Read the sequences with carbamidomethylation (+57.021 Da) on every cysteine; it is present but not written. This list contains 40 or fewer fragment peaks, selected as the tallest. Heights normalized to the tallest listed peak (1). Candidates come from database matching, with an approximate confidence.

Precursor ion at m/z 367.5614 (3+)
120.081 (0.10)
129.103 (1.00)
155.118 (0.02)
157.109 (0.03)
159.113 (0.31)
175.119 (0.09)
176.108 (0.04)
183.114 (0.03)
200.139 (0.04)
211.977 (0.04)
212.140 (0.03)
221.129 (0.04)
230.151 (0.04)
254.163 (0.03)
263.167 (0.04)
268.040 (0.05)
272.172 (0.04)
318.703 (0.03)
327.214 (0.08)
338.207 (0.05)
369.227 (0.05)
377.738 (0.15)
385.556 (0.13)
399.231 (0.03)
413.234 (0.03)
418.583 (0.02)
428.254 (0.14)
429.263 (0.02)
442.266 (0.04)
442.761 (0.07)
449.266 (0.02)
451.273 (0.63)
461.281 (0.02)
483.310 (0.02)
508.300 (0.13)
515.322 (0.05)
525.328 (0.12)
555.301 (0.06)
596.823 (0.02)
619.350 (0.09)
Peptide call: AKFTKPRPR (confidence 99%)
Error: +0.8 ppm
Explained intensity: 46%
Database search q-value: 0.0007
Taxon: Homo sapiens
Neutral mass: 1099.662 Da
Identified fragments: {"175.119": "y1", "272.172": "y2", "525.328": "y4", "263.167": "y4++", "327.214": "y5++", "377.738": "y6++", "451.273": "y7++", "515.322": "y8++", "200.139": "b2", "157.109": "y1-H2O", "254.163": "y2-H2O", "508.300": "y4-NH3", "318.703": "y5-NH3++", "369.227": "y6-NH3++", "442.266": "y7-H2O++", "442.761": "y7-NH3++", "183.114": "b2-NH3", "212.140": "int. TK-H2O", "230.151": "int. TK", "120.081": "immonium F"}

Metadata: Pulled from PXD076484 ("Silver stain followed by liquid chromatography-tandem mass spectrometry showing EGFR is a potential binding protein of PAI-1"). The sample was obtained from Homo sapiens. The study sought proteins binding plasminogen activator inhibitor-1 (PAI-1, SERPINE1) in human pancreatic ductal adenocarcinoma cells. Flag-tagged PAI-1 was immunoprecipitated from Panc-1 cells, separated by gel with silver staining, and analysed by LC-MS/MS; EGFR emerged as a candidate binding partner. Sample details: strain: Panc-1; material: pancreatic ductal adenocarcinoma cells; treatment: pull-down with bait Flag-PAI-1; extract: anti-Flag immunoprecipitate. Digestion: trypsin. Instrument: Q Exactive Plus; fragmentation: HCD.